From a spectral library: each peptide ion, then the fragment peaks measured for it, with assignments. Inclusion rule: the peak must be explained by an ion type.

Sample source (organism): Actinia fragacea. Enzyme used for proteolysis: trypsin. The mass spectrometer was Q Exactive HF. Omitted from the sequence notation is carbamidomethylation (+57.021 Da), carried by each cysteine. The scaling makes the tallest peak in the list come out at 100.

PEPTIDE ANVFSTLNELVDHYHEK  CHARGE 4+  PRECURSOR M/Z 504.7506
102.055 Th / 11 "E immonium"
110.071 Th / 29 "H immonium"
120.081 Th / 100 "F immonium"
129.102 Th / 25 "y1-H2O"
130.086 Th / 13 "y1-NH3"
136.075 Th / 57 "Y immonium"
147.112 Th / 31 "y1"
186.087 Th / 25 "b2"
285.155 Th / 16 "b3"
357.174 Th / 9 "y5²⁺"
413.212 Th / 12 "y3"
464.217 Th / 12 "y7²⁺"
576.275 Th / 14 "y4"
642.301 Th / 11 "y10²⁺"
713.333 Th / 11 "y5"
828.358 Th / 17 "y6"
927.429 Th / 18 "y7"
Reliability: 0.99

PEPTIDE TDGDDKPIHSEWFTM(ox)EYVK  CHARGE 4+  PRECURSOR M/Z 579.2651
102.055 Th / 19 "E immonium"
104.053 Th / 13 "M immonium"
110.071 Th / 51 "H immonium"
120.081 Th / 100 "F immonium"
129.102 Th / 96 "y1-H2O"
130.086 Th / 32 "y1-NH3"
136.075 Th / 88 "Y immonium"
147.112 Th / 50 "y1"
159.091 Th / 42 "W immonium"
189.086 Th / 37 "a2"
217.081 Th / 30 "b2"
246.180 Th / 17 "y2"
409.243 Th / 15 "y3"
538.288 Th / 15 "y4"
589.256 Th / 12 "b11-H2O²⁺"
598.261 Th / 13 "b11²⁺"
621.321 Th / 15 "y5-CH4SO"
685.319 Th / 21 "y5"
691.301 Th / 17 "b12²⁺"
722.371 Th / 18 "y6-CH4SO"
786.368 Th / 25 "y6"
Reliability: 0.99

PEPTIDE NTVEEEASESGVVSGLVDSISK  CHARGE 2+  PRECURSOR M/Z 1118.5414
129.102 Th / 49 "y1-H2O"
147.113 Th / 25 "y1"
198.087 Th / 27 "b2-H2O"
216.097 Th / 55 "b2"
229.118 Th / 17 "internal VE"
234.144 Th / 50 "y2"
241.081 Th / 15 "internal EE-H2O"
259.091 Th / 17 "internal EE"
287.171 Th / 16 "a3"
297.155 Th / 31 "b3-H2O"
315.166 Th / 46 "b3"
347.227 Th / 19 "y3"
388.134 Th / 21 "internal EEE"
426.197 Th / 17 "b4-H2O"
434.259 Th / 36 "y4"
444.208 Th / 27 "b4"
549.286 Th / 75 "y5"
573.249 Th / 22 "b5"
648.351 Th / 44 "y6"
684.280 Th / 20 "b6-H2O"
702.290 Th / 21 "b6"
756.299 Th / 16 "b7-NH3"
773.323 Th / 25 "b7"
818.459 Th / 64 "y8"
842.350 Th / 16 "b8-H2O"
905.489 Th / 99 "y9"
971.390 Th / 21 "b9-H2O"
1004.558 Th / 100 "y10"
1103.618 Th / 19 "y11"
1115.441 Th / 14 "b11-H2O"
1160.646 Th / 73 "y12"
1229.670 Th / 21 "y13-H2O"
1247.679 Th / 93 "y13"
1376.722 Th / 56 "y14"
1463.758 Th / 75 "y15"
1534.789 Th / 59 "y16"
1663.819 Th / 35 "y17"
1921.912 Th / 16 "y19"
Reliability: 0.99

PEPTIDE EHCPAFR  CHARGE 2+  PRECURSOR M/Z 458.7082
102.055 Th / 3 "a1"
110.071 Th / 20 "H immonium"
112.087 Th / 2 "R-NH3 immonium"
120.081 Th / 4 "F immonium"
133.043 Th / 5 "C(cam) immonium"
158.092 Th / 4 "y1-NH3"
169.096 Th / 2 "internal PA"
175.118 Th / 21 "y1"
239.113 Th / 6 "a2"
249.097 Th / 59 "b2-H2O"
267.108 Th / 40 "b2"
270.101 Th / 2 "internal HC-CO"
298.096 Th / 6 "internal HC"
305.160 Th / 5 "y2-NH3"
316.165 Th / 2 "internal PAF"
322.186 Th / 5 "y2"
329.126 Th / 5 "internal CPA"
393.224 Th / 5 "y3"
394.186 Th / 14 "y6²⁺"
409.127 Th / 12 "b3-H2O"
427.138 Th / 12 "b3"
449.702 Th / 9 "p-H2O²⁺"
472.265 Th / 2 "y4-H2O"
473.249 Th / 7 "y4-NH3"
490.275 Th / 100 "y4"
633.279 Th / 8 "y5-NH3"
650.305 Th / 82 "y5"
Reliability: 0.99

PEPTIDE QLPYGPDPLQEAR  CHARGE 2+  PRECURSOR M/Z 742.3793
101.071 Th / 11 "a1"
136.075 Th / 34 "Y immonium"
175.119 Th / 8 "y1"
213.086 Th / 7 "internal PD"
214.154 Th / 46 "a2"
224.139 Th / 20 "b2-H2O"
233.128 Th / 41 "internal PY-CO"
242.149 Th / 17 "b2"
246.155 Th / 10 "y2"
261.122 Th / 18 "internal PY"
318.144 Th / 16 "internal PYG"
322.175 Th / 8 "b3-NH3"
339.202 Th / 6 "b3"
463.238 Th / 6 "y8²⁺"
491.749 Th / 8 "y9²⁺"
530.221 Th / 16 "internal PYGPD"
621.807 Th / 33 "y11²⁺"
713.391 Th / 100 "y6"
925.470 Th / 25 "y8"
982.491 Th / 49 "y9"
1145.554 Th / 16 "y10"
1242.607 Th / 62 "y11"
Reliability: 0.99